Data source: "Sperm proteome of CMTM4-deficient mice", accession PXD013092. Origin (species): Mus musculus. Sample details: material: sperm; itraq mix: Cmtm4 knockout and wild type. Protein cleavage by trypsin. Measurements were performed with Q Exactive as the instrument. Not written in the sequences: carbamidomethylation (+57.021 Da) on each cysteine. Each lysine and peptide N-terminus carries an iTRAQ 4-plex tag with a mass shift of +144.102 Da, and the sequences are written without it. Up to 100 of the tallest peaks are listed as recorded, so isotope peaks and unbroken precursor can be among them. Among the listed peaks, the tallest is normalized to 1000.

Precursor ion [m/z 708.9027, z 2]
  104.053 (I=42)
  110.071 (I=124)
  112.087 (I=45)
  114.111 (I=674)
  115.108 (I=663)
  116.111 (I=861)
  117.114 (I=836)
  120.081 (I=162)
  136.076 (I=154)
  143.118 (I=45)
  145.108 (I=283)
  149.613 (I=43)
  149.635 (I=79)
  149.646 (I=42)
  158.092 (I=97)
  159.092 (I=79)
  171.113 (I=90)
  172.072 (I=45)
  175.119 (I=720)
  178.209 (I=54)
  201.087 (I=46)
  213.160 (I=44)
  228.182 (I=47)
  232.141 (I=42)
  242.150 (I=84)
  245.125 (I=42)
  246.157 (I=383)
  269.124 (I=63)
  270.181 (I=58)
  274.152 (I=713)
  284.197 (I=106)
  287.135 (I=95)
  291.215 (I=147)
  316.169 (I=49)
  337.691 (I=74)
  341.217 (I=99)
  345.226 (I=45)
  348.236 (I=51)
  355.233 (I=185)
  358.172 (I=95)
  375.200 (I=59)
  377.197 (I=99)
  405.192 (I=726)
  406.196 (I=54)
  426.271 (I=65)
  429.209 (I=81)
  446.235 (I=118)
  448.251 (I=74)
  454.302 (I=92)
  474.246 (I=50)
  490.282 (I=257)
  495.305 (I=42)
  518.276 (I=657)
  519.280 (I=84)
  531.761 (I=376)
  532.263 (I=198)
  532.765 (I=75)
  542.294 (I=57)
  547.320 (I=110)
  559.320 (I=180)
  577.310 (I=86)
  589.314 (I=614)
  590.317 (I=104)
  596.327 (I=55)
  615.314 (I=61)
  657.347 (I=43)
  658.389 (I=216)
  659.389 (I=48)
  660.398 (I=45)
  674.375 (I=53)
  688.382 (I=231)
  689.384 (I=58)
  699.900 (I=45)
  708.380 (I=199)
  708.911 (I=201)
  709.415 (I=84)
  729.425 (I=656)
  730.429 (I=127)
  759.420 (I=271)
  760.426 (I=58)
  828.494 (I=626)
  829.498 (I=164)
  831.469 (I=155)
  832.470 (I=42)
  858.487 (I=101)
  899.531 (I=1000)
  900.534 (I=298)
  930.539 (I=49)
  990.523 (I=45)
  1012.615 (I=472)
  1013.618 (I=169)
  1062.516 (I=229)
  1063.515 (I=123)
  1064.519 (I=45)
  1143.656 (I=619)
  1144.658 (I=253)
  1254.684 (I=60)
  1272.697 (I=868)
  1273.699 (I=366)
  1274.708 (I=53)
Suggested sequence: EMLAVAVLAAER
Conf.: 0.99
Modifications: only the fixed ones | Elemental formula: C59[13C]3H109N16[15N]O18S | Calculated mass: 1415.7928 Da | Share of listed intensity explained: 74% | Cleavages seen: 10 of 11 | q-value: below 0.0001 | Source protein: Golgi-resident adenosine 3',5'-bisphosphate 3'-phosphatase (Bpnt2, Q80V26) | Position in protein: 63-74 | Species: Mus musculus | Observed mass: 1415.791 Da | Order taken from the database: A10-E11
Identified fragments:
immonium M	104.053
immonium R-NH3	112.087
tag reporter	114.111
tag reporter	115.108
tag reporter	116.111
tag reporter	117.114
internal AV-CO	143.118
intact tag	145.108
y1-NH3	158.092
internal AV	171.113
y1	175.119
internal AE	201.087
internal VL	213.160
internal AVA	242.150
a1	246.157
internal VAV	270.181
b1	274.152
internal LAV	284.197
y2-NH3	287.135
internal MLA	316.169
internal AVAV	341.217
internal LAVA	355.233
y3-NH3	358.172
y3	375.200
a2	377.197
b2	405.192
b2 M+1	406.196
y4-NH3	429.209
y4	446.235
a3	490.282
b3	518.276
b3 M+1	519.280
y5-NH3	542.294
y5	559.320
b4	589.314
b4 M+1	590.317
y6	658.389
y6 M+1	659.389
b5	688.382
b5 M+1	689.384
p-H2O^2	699.900
y7	729.425
y7 M+1	730.429
b6	759.420
b6 M+1	760.426
y8	828.494
y8 M+1	829.498
b7	858.487
y9	899.531
y9 M+1	900.534
y10	1012.615
y10 M+1	1013.618
y11	1143.656
y11 M+1	1144.658